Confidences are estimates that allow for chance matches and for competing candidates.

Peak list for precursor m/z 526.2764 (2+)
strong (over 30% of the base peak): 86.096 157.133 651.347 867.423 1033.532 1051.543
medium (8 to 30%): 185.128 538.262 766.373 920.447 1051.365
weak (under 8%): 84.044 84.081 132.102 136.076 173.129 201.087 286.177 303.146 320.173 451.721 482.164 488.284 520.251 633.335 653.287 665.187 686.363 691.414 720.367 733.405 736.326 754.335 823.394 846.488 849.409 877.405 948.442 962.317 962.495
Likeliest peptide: ALTDYRAEL
Confidence: 0.99
Formula: C46H74N12O16; Backbone bonds with an ion: 6 of 8; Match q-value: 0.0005; Protein's organism: Homo sapiens; Precursor neutral mass: 1050.538 Da
Peak labels: [(84.044, "Imm-E-H2O"), (86.096, "Imm-L/I"), (132.102, "y1"), (136.076, "Imm-Y"), (157.133, "a2"), (185.128, "b2"), (201.087, "internal AE"), (286.177, "b3"), (320.173, "internal YR"), (451.721, "b8-H2O²⁺"), (488.284, "y4"), (520.251, "internal YRAE"), (633.335, "y5-H2O"), (651.347, "y5"), (720.367, "b6"), (766.373, "y6"), (849.409, "y7-H2O"), (867.423, "y7"), (920.447, "b8"), (962.495, "y8-H2O"), (1051.543, "p")]

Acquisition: The sample originates from Homo sapiens. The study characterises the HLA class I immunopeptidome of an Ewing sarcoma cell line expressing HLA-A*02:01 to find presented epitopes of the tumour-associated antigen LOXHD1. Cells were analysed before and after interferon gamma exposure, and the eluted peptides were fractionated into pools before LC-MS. Undigested sample; no protease applied. Recorded on Orbitrap Fusion.